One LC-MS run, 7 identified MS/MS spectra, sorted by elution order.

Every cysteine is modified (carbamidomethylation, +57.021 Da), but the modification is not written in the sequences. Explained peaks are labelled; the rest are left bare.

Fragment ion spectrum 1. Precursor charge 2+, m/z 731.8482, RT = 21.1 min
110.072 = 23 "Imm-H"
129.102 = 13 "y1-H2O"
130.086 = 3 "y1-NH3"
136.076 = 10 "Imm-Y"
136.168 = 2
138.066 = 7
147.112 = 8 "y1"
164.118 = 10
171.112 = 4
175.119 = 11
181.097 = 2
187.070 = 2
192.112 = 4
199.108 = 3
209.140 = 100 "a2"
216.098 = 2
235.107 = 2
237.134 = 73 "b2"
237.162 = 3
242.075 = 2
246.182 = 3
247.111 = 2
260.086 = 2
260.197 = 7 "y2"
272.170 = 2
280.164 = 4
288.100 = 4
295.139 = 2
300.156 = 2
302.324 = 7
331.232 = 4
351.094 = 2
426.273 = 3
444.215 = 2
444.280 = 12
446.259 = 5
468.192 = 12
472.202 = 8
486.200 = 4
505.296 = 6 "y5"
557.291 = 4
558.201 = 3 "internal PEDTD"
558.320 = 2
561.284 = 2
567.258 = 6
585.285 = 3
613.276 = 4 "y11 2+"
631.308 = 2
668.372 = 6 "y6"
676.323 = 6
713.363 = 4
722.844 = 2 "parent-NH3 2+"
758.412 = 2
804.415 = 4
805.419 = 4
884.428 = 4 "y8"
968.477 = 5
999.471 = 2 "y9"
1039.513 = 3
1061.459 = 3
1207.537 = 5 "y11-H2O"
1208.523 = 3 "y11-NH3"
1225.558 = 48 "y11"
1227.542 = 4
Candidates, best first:
- HVPEDTDYSGTLK isolated at M+1	99%

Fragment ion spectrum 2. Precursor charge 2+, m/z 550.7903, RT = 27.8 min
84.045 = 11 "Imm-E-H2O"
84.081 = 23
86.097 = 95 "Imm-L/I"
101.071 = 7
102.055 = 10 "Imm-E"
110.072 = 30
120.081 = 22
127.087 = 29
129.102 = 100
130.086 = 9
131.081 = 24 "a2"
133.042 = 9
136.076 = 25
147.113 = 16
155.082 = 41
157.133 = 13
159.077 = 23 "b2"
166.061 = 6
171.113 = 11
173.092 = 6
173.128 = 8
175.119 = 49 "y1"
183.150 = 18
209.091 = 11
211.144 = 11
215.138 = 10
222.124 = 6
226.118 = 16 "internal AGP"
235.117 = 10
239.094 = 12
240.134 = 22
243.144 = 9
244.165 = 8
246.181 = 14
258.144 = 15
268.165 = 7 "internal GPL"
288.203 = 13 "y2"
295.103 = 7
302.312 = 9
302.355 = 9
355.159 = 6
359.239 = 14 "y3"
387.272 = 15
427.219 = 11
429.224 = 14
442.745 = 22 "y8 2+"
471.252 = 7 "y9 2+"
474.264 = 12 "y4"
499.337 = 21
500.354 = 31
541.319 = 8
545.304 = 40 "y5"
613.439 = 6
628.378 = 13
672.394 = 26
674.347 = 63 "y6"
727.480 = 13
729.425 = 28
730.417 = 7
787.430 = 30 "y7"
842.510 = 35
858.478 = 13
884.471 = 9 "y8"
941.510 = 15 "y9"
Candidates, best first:
- SAGPLEADALR isolated at M+1	99%

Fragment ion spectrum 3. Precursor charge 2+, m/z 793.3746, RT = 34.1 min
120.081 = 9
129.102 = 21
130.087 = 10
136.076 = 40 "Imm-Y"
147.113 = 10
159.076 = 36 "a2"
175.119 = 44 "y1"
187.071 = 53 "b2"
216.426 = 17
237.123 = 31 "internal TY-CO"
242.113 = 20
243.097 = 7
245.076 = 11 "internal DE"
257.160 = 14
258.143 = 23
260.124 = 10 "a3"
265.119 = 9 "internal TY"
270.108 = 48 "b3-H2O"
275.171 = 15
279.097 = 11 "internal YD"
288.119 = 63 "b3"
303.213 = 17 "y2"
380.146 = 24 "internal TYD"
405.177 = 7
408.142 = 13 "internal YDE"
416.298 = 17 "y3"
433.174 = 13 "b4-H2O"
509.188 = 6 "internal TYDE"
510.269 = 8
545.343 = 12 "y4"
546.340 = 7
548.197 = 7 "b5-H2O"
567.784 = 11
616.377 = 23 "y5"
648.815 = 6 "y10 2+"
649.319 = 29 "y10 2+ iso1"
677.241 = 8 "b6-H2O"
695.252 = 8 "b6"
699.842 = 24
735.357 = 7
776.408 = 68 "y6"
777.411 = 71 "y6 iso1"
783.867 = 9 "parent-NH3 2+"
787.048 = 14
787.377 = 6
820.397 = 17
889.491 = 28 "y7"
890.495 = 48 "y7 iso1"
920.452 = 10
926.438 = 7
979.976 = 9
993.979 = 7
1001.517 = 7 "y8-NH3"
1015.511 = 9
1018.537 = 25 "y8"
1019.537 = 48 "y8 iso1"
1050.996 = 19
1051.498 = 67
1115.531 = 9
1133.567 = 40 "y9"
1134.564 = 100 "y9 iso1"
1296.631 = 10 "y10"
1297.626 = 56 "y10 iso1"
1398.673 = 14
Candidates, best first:
- DATYDEICAEIKR isolated at M+2	99%

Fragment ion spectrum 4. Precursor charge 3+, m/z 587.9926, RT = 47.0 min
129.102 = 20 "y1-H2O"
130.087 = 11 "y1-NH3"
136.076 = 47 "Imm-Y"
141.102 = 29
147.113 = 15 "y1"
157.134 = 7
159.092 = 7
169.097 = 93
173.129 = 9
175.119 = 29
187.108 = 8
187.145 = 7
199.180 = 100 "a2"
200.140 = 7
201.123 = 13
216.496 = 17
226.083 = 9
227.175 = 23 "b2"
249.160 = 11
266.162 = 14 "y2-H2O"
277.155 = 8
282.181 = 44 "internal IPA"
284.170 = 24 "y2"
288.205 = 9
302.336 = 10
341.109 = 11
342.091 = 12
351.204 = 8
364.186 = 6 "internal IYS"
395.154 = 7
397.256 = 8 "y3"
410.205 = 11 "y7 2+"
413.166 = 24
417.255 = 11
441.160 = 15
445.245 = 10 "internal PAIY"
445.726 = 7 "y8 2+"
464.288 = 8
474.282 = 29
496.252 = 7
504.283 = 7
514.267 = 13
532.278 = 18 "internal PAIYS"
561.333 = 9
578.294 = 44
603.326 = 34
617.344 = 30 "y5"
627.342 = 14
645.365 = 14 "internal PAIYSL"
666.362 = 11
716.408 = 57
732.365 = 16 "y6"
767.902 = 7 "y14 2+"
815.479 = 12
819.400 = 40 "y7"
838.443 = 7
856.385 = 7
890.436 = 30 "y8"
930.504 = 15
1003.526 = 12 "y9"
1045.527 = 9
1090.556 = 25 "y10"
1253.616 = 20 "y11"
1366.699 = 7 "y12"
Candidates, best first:
- LIPAIYSLASDGYLHK isolated at M+1	99%

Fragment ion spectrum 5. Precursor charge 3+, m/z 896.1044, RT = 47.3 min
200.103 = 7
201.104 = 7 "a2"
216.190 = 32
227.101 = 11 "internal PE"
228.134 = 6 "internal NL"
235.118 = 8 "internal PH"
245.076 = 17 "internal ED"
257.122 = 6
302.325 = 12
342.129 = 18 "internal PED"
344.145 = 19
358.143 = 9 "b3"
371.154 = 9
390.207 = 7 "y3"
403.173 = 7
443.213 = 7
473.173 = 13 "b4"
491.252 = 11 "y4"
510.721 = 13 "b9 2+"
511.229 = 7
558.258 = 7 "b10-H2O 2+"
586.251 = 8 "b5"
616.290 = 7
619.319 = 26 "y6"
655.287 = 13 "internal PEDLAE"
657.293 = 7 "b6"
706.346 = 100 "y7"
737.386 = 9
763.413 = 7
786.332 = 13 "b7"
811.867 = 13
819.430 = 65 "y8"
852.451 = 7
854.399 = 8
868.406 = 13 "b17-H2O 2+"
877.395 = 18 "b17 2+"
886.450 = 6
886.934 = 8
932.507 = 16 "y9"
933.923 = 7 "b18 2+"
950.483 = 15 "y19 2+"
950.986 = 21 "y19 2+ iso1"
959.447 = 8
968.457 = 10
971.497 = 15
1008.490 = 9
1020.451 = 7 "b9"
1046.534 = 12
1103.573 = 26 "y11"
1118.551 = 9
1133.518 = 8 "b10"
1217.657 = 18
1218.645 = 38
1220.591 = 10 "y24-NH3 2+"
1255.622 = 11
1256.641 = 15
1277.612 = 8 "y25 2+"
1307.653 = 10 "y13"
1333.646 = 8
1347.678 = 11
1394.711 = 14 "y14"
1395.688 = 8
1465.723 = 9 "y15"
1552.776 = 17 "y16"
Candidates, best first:
- MPEDLAEPHISASGFGNLISGATSQR isolated at M+1	99%

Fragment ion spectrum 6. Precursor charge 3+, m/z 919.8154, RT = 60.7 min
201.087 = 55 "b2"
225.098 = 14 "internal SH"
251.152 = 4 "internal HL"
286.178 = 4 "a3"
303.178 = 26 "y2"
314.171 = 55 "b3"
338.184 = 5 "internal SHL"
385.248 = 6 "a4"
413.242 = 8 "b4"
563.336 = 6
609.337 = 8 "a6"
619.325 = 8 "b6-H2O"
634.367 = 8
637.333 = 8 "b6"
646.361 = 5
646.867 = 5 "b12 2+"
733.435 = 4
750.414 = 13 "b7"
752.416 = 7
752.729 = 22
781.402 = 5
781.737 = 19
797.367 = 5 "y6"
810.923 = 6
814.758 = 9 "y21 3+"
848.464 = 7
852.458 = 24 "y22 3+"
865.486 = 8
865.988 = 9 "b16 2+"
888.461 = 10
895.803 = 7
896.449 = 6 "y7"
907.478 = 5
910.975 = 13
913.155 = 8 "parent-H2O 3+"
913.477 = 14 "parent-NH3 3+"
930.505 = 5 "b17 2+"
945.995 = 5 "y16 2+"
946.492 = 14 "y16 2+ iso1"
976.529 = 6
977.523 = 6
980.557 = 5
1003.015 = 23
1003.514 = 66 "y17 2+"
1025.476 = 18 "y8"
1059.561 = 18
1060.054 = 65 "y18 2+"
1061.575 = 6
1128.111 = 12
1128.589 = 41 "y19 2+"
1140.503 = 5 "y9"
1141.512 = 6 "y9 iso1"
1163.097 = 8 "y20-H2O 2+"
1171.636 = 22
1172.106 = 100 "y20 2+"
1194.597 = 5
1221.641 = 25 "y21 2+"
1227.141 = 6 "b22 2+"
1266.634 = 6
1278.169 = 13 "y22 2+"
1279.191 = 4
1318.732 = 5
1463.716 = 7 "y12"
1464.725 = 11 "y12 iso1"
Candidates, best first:
- AELVSHLN(deam)ASLRPLIDEVFSMEQR isolated at M+2	85%
- another sequence or form	15%

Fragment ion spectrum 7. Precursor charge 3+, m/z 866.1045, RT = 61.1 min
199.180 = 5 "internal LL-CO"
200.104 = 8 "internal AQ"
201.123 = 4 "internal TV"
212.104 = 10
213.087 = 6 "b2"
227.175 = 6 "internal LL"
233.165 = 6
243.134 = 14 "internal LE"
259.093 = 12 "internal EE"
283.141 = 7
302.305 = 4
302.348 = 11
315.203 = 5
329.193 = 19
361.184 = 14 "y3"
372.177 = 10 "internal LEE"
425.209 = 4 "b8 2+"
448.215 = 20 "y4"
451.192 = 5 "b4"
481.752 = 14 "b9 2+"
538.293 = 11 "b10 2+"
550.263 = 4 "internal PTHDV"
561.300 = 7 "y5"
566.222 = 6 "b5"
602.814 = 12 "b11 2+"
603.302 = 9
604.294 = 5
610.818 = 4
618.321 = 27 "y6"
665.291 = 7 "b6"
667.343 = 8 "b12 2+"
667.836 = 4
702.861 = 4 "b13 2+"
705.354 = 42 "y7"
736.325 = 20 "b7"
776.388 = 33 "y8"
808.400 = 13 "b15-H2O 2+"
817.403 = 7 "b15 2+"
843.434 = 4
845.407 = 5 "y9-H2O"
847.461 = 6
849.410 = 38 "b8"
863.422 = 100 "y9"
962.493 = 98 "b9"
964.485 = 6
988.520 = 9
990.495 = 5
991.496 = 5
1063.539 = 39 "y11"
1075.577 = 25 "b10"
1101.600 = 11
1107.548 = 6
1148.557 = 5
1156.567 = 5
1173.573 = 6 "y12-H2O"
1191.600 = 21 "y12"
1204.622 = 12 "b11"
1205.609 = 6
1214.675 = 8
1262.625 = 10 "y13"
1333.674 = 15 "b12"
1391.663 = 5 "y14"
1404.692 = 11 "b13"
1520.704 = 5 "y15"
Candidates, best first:
- DPTHDVALLLEEAQTVSASGISGER isolated at M+1	99%

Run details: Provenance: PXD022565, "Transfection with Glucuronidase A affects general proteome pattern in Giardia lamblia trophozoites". Biological source: Giardia duodenalis assemblage B. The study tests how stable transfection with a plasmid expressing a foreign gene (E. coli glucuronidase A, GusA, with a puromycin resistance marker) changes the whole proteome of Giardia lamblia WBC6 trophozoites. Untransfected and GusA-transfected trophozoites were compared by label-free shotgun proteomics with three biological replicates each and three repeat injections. Recorded for this sample: strain: WBC6; material: trophozoites; genotype: wild type (untransfected); medium: modified TYI-S-33. The proteins underwent trypsin digestion. Acquired on Q Exactive HF with HCD.